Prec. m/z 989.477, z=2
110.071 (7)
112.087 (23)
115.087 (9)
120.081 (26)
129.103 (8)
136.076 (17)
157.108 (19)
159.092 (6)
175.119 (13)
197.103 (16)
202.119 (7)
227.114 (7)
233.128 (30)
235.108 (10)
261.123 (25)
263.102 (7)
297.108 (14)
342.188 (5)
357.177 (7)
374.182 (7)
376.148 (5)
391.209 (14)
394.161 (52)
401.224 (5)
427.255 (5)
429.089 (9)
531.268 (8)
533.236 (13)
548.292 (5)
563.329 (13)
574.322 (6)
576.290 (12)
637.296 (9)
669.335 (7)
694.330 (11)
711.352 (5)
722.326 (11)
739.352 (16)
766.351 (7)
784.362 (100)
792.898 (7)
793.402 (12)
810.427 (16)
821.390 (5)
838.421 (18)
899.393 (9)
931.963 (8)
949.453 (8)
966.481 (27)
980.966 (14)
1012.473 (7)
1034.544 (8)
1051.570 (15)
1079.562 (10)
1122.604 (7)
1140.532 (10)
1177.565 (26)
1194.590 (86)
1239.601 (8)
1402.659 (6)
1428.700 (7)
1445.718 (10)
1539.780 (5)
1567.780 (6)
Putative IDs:
* RGQSFYVQIDFSRPYD | 0.99
Modifications: none; Calculated monoisotopic mass: 1976.9381 Da; Matched intensity: 78%; Bond coverage: 11 of 15; Protein: Coagulation factor XIII A chain (F13A1, P00488); Organism: Homo sapiens; Measured neutral mass: 1976.939 Da; Order not fixed by the main ion series: R1-Q3, S4-F5, Y15-D16
Peak annotations: 112.087 = immonium R-NH3, 120.081 = immonium F, 136.076 = immonium Y, 197.103 = b2-NH3, 233.128 = PY-CO internal, 235.108 = SF internal, 261.123 = PY internal, 263.102 = DF internal, 297.108 = y2, 342.188 = b3, 357.177 = QID internal, 376.148 = y3-H2O, 391.209 = FSR internal, 394.161 = y3, 533.236 = y4-NH3, 548.292 = a5, 576.290 = b5, 637.296 = y5, 722.326 = b6-NH3, 739.352 = b6, 766.351 = y6-H2O, 784.362 = y6, 792.898 = b13++, 793.402 = b13++ iso1, 810.427 = a7, 821.390 = b7-NH3, 838.421 = b7, 899.393 = y7, 949.453 = b8-NH3, 966.481 = b8, 980.966 = prec-NH3++, 1012.473 = y8, 1051.570 = a9, 1079.562 = b9, 1140.532 = y9, 1177.565 = b10-NH3, 1194.590 = b10, 1239.601 = y10, 1402.659 = y11, 1428.700 = b12

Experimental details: The sample was obtained from Homo sapiens. Sample conditions: clinical group: histologically normal; time: adult; material: platelets; extract: SDS-PAGE gel protein fractionation; method: gel fractionation, LTQ Orbitrap Velos; fraction: 32. Method used for fragmentation: HCD.